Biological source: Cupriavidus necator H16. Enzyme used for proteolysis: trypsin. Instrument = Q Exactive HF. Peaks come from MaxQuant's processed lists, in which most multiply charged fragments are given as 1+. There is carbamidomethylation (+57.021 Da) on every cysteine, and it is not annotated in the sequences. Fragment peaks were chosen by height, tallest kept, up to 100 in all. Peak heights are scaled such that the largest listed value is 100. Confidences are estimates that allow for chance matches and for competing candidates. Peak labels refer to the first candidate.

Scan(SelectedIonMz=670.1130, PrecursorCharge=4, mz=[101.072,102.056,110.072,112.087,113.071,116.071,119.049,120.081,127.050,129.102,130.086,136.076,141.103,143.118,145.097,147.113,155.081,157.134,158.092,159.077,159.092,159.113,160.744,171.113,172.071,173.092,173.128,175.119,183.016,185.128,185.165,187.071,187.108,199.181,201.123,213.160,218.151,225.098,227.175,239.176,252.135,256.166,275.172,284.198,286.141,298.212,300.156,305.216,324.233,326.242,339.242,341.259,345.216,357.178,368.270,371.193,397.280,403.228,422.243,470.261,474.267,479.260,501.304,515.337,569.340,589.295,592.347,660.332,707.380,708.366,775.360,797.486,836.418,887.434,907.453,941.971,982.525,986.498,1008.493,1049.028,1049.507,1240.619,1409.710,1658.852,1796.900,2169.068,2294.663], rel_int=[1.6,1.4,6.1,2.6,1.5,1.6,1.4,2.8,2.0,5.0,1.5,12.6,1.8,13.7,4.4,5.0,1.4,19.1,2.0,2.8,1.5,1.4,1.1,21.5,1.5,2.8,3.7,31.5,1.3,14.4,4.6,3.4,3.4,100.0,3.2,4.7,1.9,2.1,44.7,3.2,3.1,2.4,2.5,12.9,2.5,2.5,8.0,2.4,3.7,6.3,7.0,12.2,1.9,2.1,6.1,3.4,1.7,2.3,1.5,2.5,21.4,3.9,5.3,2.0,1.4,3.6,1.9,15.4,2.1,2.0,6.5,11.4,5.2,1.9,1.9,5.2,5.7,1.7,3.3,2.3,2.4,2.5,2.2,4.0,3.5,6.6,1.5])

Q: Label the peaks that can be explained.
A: 175.12 -> y1 +R, 403.23 -> y3 +LD, 474.27 -> y4 +A, 589.30 -> y5 +D, 660.33 -> y6 +A, 775.36 -> y7 +D, 1240.62 -> y12, 1658.85 -> y15 +YVR, 941.97 -> y17++ +SH, 1049.03 -> y19++ +DV, 227.18 -> b2 +LI, 326.24 -> b3 +V, 397.28 -> b4 +A, 158.09 -> y1-NH3, 199.18 -> a2, 143.12 -> internal-VA-CO, 155.08 -> internal-PG, 157.13 -> internal-AI-CO, 159.08 -> internal-GT, 159.11 -> internal-VS-CO, 171.11 -> internal-VA, 185.13 -> internal-AI, 185.17 -> internal-IV-CO, 187.07 -> internal-AD, 187.11 -> internal-VS, 213.16 -> internal-IV, 225.10 -> internal-SH, 256.17 -> internal-AIA, 284.20 -> internal-IVA, 286.14 -> internal-ADV, 300.16 -> internal-IAD, 371.19 -> internal-AIAD, 110.07 -> imm. H, 112.09 -> imm. R-NH3, 136.08 -> imm. Y

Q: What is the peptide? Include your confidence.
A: {"LIVAIADVSHYVRPGTPLDADALDR": "secure"}

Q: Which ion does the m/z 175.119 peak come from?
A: The peak at m/z 175.119 comes from y1, that is, the last residue (R), charge 1+.

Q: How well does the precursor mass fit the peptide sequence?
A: Error in ppm: -0.2 (calculated m/z 670.1132).